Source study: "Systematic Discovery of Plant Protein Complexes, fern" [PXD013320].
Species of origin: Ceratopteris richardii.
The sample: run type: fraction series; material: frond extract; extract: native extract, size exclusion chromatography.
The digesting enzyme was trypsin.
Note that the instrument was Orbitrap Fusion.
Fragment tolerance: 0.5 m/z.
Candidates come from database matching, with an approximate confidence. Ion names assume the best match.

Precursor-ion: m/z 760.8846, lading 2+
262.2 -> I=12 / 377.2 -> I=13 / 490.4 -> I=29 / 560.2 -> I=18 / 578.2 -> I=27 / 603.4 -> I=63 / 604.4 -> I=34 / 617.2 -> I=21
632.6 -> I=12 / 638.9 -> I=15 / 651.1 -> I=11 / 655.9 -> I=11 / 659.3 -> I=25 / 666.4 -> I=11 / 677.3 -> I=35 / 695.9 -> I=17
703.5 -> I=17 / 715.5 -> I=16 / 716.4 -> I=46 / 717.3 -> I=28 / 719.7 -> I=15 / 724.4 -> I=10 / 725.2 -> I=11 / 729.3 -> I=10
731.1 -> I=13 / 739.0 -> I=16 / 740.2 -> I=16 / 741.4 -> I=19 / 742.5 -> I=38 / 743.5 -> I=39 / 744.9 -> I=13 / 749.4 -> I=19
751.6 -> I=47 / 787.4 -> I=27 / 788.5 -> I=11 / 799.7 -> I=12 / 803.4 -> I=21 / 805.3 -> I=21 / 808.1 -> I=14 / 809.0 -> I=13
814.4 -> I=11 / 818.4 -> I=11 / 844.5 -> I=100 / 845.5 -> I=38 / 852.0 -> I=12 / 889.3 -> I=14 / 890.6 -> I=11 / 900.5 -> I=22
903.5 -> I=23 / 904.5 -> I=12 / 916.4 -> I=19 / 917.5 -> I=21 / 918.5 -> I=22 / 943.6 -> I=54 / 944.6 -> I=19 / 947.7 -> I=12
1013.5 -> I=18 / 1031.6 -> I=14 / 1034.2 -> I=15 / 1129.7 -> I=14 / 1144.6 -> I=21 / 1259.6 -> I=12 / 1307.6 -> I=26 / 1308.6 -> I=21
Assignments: y2 262.2 | y3 377.2 | y4 490.4 | y5 603.4 | y6 716.4 | y8 844.5 | y9 943.6 | y11 1129.7 | y12^2 638.9 | b5 578.2 | b6 677.3 | b8 805.3 | b9 918.5 | b10 1031.6 | b11 1144.6 | b12 1259.6 | b5-H2O 560.2 | b6-H2O 659.3 | b9-H2O 900.5 | b10-H2O 1013.5 | b8-H2O or y7 787.4 | precursor-H2O^2 751.6 | y8 isotope 845.5 | y9 isotope 944.6
Matches:
  EDFGEVGAIILDSR - 99%
Chemical formula: C66H105N17O24
Calculated mass: 1519.7518 Da
Error: +1.8 ppm
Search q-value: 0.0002
From protein: Lipoxygenase (KP509_04G084600, A0A8T2V200)
Protein's organism: Ceratopteris richardii
Observed mass: 1519.755 Da